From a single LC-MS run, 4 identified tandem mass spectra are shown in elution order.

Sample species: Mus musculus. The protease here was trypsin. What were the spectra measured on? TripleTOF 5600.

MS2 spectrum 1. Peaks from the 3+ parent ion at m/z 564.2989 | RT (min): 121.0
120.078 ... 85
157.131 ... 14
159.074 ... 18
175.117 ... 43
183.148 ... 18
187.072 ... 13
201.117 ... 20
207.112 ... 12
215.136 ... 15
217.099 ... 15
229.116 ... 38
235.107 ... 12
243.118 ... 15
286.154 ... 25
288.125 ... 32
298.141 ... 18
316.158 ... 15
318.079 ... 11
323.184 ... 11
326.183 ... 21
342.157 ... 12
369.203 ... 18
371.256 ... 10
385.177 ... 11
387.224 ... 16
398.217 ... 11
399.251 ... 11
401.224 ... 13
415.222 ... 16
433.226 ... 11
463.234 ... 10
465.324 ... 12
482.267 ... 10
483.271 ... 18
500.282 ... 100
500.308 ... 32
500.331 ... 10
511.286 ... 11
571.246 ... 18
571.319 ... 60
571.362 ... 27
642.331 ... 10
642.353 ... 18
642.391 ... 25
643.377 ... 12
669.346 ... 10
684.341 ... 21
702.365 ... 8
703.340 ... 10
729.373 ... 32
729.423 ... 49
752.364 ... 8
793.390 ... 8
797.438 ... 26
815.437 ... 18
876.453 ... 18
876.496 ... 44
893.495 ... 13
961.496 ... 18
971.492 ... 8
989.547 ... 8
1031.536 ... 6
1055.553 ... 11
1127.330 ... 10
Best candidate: IDSVTGEIFSAAPLDR, probability 99%
Assignments:
175.117	y1
500.282	y4
571.319	y5
286.154	y5^2+
642.353	y6
729.373	y7
876.453	y8
989.547	y9
229.116	b2
316.158	b3
415.222	b4
815.437	b8
482.267	y4-18
483.271	y4-17
971.492	y9-18
298.141	b3-18
684.341	b7-18
1031.536	b10-18
201.117	a2
387.224	a4
159.074	internal TG
187.072	internal GE
207.112	internal FS-28
217.099	internal FS-18
235.107	internal FS
120.078	imm(F)

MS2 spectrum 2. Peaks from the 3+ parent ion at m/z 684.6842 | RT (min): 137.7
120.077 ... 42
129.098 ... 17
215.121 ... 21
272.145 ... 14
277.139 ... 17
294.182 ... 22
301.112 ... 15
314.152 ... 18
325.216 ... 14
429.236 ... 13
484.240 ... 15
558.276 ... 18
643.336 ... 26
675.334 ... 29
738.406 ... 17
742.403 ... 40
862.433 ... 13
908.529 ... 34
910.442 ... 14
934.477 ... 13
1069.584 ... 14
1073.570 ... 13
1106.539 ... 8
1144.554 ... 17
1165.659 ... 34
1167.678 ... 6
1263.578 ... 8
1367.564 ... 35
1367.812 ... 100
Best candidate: LTDVVDVSDEAGLDYLLSK, probability 90%
Assignments:
738.406	y6
908.529	y8
429.236	b4
643.336	b6
742.403	b7
1144.554	b11
910.442	y17-18^2+

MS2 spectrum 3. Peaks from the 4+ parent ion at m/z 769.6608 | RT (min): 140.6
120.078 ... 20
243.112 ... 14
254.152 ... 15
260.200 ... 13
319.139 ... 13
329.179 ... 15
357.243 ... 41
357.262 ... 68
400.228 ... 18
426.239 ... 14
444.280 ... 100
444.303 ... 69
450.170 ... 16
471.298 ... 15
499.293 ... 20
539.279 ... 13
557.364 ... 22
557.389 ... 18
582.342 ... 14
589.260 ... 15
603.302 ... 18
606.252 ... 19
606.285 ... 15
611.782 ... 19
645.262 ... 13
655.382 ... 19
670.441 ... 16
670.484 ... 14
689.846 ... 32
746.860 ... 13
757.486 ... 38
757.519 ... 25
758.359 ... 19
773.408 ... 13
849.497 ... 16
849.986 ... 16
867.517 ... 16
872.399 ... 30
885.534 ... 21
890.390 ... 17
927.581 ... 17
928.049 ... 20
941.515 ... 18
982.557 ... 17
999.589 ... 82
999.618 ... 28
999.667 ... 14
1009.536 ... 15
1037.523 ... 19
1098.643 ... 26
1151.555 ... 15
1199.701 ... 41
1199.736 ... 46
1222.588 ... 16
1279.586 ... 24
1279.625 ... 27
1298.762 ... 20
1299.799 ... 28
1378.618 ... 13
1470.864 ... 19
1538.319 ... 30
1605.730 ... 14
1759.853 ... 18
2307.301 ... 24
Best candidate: GSM(+15.99)GTGVGLGGFGGAGVGGITAVTVNQSLLSPLK, probability 99%
Assignments:
260.200	y2
357.243	y3
444.280	y4
557.364	y5
670.441	y6
757.486	y7
885.534	y8
999.589	y9
1098.643	y10
1199.701	y11
1298.762	y12
1470.864	y14
849.497	y17^2+
450.170	b5
606.252	b7
890.390	b11
1151.555	b14
1222.588	b15
1279.586	b16
1378.618	b17
1605.730	b20
867.517	y8-18
982.557	y9-17
645.262	b8-18
758.359	b9-18
872.399	b11-18
1759.853	b22-18
1538.319	prec^2+
243.112	internal NQ
319.139	internal GGFG
329.179	internal QSL
120.078	imm(F)
849.986	y17^2+ 13C

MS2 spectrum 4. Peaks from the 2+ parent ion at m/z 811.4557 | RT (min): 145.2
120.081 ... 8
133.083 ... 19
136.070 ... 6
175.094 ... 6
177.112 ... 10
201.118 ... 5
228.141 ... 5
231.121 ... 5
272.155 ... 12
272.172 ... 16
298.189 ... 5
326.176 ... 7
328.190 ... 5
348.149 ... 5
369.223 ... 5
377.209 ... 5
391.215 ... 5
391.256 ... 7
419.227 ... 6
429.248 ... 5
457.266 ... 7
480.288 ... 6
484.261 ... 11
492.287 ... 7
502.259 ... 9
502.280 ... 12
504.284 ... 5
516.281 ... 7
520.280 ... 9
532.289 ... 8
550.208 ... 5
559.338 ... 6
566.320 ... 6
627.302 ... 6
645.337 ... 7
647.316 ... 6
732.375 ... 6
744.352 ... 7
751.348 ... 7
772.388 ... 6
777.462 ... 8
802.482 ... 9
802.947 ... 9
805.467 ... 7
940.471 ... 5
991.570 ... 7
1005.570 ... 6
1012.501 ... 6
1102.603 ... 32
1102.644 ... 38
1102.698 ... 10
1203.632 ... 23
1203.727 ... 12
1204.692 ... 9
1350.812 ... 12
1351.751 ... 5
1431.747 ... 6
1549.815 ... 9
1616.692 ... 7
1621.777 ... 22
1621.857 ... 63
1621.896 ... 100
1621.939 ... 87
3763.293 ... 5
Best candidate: TGLFTPDLAFEAIVK, probability 95%
Assignments:
559.338	y5
777.462	y7
1005.570	y9
1102.603	y10
1203.632	y11
272.155	b3
419.227	b4
520.280	b5
732.375	b7
502.259	b5-18
492.287	a5
802.947	prec-17^2+
1621.896	prec
120.081	imm(F)